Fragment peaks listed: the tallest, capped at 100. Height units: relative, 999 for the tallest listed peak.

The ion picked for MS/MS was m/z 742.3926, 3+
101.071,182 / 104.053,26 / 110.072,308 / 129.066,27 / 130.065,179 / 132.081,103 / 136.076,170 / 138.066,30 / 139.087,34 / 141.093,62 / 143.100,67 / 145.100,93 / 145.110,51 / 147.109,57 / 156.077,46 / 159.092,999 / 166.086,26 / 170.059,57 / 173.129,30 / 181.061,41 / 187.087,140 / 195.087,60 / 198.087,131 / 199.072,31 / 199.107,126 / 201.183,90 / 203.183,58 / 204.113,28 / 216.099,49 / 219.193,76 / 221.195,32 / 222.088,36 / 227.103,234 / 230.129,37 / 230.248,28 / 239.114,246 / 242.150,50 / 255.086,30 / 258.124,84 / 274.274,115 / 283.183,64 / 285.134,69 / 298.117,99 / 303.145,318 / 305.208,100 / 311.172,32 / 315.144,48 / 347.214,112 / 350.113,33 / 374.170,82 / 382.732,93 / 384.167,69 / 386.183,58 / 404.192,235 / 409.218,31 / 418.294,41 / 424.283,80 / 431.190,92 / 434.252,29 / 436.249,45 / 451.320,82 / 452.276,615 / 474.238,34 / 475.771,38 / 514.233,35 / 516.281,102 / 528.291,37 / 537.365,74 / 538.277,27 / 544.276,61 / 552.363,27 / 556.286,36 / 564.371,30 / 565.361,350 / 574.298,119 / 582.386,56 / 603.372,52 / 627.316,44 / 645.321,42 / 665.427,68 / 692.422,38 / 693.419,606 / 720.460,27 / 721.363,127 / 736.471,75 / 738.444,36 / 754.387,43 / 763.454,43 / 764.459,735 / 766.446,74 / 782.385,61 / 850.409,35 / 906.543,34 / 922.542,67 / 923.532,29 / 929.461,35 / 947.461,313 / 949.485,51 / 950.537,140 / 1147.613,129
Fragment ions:
| m/z | ion |
|---|---|
| 166.086 | y(1) |
| 303.145 | y(2) |
| 404.192 | y(3) |
| 574.298 | y(5) |
| 721.363 | y(6) |
| 850.409 | y(7) |
| 947.461 | y(8) |
| 474.238 | y(8)^2 |
| 452.276 | b(1) |
| 565.361 | b(2) |
| 693.419 | b(3) |
| 764.459 | b(4) |
| 950.537 | b(5) |
| 285.134 | y(2)-H2O |
| 386.183 | y(3)-H2O |
| 556.286 | y(5)-H2O |
| 1147.613 | b(7)-H2O |
| 424.283 | a(1) |
| 537.365 | a(2) |
| 665.427 | a(3) |
| 922.542 | a(5) |
| 198.087 | QS-H2O internal |
| 199.107 | PE-CO internal |
| 216.099 | QS internal |
| 227.103 | PE internal |
| 230.129 | AW-CO internal |
| 239.114 | TH internal |
| 242.150 | IQ internal |
| 258.124 | AW internal |
| 315.144 | WQ internal |
| 374.170 | PEF internal |
| 409.218 | GITH internal |
| 431.190 | PEFG internal |
| 544.276 | PEFGI internal |
| 645.321 | PEFGIT internal |
| 101.071 | imm Q |
| 110.072 | imm H |
| 159.092 | imm W |
Interpretation: (itraq8)-FIQAWQSLPEFGITHF (confident)
Modified residues: an iTRAQ 8-plex tag on the N-terminus | Formula: C101[13C]7H153N24[15N]O26 | Calculated monoisotopic mass: 2224.1624 Da | Error: -2.9 ppm | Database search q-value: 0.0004 | Source protein: Fermitin family homolog 2 (FERMT2, Q96AC1) | Order taken from the database: Q6-L8, G12-I13

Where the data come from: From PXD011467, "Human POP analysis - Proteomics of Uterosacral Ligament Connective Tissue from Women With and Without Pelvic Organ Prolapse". The sample originates from Homo sapiens. The sample: material: uterosacral ligament connective tissue. The proteins had been digested by trypsin. Data were collected on Q Exactive.